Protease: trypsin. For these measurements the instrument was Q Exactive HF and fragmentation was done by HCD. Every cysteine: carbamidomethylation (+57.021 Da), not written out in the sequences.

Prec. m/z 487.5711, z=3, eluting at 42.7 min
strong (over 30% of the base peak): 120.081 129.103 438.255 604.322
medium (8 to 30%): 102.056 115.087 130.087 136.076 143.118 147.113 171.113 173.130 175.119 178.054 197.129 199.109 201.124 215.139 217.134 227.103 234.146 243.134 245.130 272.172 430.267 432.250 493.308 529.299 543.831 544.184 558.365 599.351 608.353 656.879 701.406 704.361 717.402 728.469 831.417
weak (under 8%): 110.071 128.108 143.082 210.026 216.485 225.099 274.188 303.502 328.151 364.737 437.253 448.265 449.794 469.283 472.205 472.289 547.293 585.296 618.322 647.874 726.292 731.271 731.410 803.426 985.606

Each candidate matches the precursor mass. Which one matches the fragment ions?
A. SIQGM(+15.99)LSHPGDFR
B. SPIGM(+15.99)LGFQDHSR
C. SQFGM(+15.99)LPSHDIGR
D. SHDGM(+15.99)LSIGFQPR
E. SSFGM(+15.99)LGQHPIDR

Option D: SHDGM(+15.99)LSIGFQPR. How many b and y ions match? 2 for A, 1 for B, 1 for C, 6 for D and 1 for E.

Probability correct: 0.99
Peak annotations: 120.081 = imm. F; 604.322 = y_5+; 175.119 = y_1+; 717.402 = y_6+; 544.184 = b_5+; 272.172 = y_2+; 110.071 = imm. H; 726.292 = b_7-H2O+; 225.099 = b_2+
Probably co-isolated: FPETSGIGIKPVSK (3+, m/z 487.28): 147.113 = y_1+; 234.146 = y_2+; 245.130 = b_2+; 430.267 = y_4+; 558.365 = y_5+; 728.469 = y_7+; 985.606 = y_10+